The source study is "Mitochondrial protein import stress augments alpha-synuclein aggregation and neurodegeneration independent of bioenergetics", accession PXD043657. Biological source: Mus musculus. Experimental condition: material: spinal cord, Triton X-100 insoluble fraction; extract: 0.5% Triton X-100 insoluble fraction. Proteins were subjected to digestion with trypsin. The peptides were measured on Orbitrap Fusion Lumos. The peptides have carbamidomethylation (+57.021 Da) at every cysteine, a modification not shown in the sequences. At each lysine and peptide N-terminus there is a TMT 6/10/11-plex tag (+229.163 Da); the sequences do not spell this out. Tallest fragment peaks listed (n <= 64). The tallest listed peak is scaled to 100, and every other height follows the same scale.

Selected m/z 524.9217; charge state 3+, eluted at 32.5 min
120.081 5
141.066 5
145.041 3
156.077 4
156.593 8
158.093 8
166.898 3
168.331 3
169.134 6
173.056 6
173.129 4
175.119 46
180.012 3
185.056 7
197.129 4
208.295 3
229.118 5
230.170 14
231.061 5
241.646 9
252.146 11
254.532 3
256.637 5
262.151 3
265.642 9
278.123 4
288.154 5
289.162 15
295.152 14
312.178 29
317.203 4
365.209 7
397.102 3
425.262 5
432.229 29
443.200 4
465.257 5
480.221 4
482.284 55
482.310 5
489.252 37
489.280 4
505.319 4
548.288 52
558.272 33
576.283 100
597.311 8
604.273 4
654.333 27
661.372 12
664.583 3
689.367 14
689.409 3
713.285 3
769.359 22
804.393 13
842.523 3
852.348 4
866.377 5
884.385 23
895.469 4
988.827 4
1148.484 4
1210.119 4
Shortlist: {"SDGSLDDGDGIHR": 0.99}
Mods: only the fixed ones; Elemental formula: C60[13C]4H102N19[15N]O26; Organism: Mus musculus; Measured neutral mass: 1571.743 Da; Order not shown by the fragments: none
Ion assignments: y2++ = 156.59 | y1-NH3 = 158.09 | int DG = 173.06 | y1 = 175.12 | int LD = 229.12 | tag ion = 230.17 | int DD = 231.06 | y4++ = 241.65 | y2-NH3 = 295.15 | y2 = 312.18 | b1 = 317.20 | y3 = 425.26 | b2 = 432.23 | y4-NH3 = 465.26 | y4 = 482.28 | b3 = 489.25 | a4 = 548.29 | b4-H2O = 558.27 | b4 = 576.28 | y5 = 597.31 | y6 = 654.33 | a5 = 661.37 | b5 = 689.37 | y7 = 769.36 | b6 = 804.39 | y8-H2O = 866.38 | y8 = 884.39 | b10 = 1148.48